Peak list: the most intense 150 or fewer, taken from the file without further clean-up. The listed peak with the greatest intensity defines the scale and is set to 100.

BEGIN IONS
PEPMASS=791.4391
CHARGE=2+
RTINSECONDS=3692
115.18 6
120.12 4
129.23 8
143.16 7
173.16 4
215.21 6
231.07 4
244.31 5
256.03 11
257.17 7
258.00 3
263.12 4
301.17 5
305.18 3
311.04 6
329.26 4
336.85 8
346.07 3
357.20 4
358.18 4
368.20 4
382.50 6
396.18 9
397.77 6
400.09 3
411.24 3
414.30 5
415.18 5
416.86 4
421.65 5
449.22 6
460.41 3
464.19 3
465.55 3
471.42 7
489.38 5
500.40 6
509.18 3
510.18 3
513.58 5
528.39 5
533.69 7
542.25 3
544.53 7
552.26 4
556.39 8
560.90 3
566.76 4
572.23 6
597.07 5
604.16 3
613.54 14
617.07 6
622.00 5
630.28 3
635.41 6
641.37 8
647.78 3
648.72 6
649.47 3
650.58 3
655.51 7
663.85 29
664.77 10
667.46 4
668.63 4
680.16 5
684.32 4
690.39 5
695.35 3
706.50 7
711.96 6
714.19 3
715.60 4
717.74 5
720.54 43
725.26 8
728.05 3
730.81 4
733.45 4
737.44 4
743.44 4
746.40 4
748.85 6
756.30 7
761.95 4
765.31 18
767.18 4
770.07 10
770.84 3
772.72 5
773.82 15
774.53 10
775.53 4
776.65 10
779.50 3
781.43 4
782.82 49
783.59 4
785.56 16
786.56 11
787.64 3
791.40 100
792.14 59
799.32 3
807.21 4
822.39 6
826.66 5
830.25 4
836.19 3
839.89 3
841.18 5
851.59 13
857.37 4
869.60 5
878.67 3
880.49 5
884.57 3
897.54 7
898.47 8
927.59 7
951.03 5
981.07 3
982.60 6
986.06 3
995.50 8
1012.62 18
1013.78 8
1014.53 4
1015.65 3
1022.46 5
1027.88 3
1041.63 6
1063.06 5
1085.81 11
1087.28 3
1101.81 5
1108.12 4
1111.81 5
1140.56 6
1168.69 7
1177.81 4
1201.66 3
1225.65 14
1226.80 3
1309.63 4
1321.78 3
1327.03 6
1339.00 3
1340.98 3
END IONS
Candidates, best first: {"(+43.01)-VLTGGVDANALQRPK": "moderate, 75%", "anything else": "very weak, 25%"}
Measured neutral mass: 1580.864 Da
Labelled peaks: 115.18 is a1, 143.16 is b1, 244.31 is y2, 256.03 is b2, 329.26 is a3, 357.20 is b3, 396.18 is b4-H2O, 400.09 is y3, 414.30 is b4, 471.42 is b5, 528.39 is y4, 542.25 is a6, 552.26 is b6-H2O, 556.39 is y10++, 613.54 is y12++, 641.37 is y5, 663.85 is y13++, 695.35 is y6-NH3, 720.54 is y14++, 756.30 is b8, 782.82 is precursor-H2O++, 826.66 is y7, 897.54 is y8, 1012.62 is y9, 1013.78 is y9 isotope, 1111.81 is y10, 1168.69 is y11, 1225.65 is y12, 1226.80 is y12 isotope, 1321.78 is b13-NH3

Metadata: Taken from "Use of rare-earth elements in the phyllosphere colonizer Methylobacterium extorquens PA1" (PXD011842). The sample material stems from Methylorubrum extorquens PA1. Sample details: strain: PA1; material: bacterial cells; setting: in planta (Arabidopsis thaliana phyllosphere). Protease for the digest: trypsin. For these measurements the instrument was Orbitrap Fusion and fragmentation was done by HCD. Expect fragment mass errors of up to 0.5 m/z.